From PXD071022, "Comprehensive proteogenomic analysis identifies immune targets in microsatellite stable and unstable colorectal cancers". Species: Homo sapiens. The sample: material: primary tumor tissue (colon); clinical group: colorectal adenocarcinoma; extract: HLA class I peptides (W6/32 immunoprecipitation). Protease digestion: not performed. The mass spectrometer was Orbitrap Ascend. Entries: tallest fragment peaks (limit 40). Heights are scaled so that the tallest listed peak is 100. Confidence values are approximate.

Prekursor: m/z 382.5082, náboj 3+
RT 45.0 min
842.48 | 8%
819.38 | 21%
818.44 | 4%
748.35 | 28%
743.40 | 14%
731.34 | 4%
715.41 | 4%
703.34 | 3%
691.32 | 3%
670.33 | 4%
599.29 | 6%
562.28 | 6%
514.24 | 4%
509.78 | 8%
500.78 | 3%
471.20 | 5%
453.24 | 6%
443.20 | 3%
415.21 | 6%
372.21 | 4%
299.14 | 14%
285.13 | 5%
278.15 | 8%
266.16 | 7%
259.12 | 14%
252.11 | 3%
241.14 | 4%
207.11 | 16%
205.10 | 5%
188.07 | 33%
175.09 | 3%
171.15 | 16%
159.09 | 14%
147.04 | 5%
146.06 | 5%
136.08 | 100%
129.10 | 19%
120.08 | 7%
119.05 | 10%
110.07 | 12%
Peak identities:
* 278.15 = y2 +KM
* 415.21 = y3 +H
* 562.28 = y4 +F
* 691.32 = y5 +E
* 748.35 = y6 +G
* 819.38 = y7 +A
* 299.14 = a2
* 266.16 = internal HK
* 285.13 = internal FH
* 471.20 = internal GEFH
* 110.07 = imm H
* 120.08 = imm F
* 136.08 = imm Y
Candidate: YYAGEFHKM
ID confidence: very strong, 99%
Could also be: none found
Elemental formula: C54H72N12O14S | Precursor error: +1.4 ppm | Intensity explained: 50% | Bonds covered: 6 of 8 | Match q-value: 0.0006 | From protein: 1-phosphatidylinositol 3-phosphate 5-kinase (PIKFYVE, Q9Y2I7) | Organism: Homo sapiens